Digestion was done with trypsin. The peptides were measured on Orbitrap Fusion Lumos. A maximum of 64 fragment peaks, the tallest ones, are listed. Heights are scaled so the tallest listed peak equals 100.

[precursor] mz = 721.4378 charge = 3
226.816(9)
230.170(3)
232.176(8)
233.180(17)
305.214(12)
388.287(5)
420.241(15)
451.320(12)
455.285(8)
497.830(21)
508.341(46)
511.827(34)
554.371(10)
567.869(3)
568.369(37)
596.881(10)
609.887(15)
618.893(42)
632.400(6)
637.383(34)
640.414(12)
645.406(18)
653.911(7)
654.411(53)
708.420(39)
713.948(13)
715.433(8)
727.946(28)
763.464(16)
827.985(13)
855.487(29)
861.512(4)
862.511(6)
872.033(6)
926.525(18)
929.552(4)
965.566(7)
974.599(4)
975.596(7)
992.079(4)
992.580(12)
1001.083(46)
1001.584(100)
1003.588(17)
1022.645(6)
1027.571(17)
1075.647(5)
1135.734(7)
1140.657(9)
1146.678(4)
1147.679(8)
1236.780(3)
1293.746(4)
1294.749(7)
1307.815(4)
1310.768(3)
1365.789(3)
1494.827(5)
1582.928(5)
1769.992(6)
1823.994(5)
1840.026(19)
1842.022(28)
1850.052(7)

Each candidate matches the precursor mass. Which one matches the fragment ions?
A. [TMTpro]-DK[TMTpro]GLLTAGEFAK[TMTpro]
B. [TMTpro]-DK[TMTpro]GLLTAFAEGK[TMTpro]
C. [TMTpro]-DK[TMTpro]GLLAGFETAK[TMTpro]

Option: B; peptide: [TMTpro]-DK[TMTpro]GLLTAFAEGK[TMTpro].

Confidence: almost certain
Peak identities:
- 451.32: y1
- 508.34: y2
- 637.38: y3
- 708.42: y4
- 855.49: y5
- 926.53: y6
- 1027.57: y7
- 1140.66: y8
- 1310.77: y10
- 872.03: y11++
- 420.24: b1
- 455.29: b3++
- 1022.65: b4
- 511.83: b4++
- 1135.73: b5
- 568.37: b5++
- 1236.78: b6
- 618.89: b6++
- 1307.82: b7
- 654.41: b7++
- 727.95: b8++
- 763.46: b9++
- 827.99: b10++
- 1293.75: y10-NH3
- 609.89: b6-H2O++
- 645.41: b7-H2O++
- 715.43: precursor-H2O+++
- 305.21: whole tag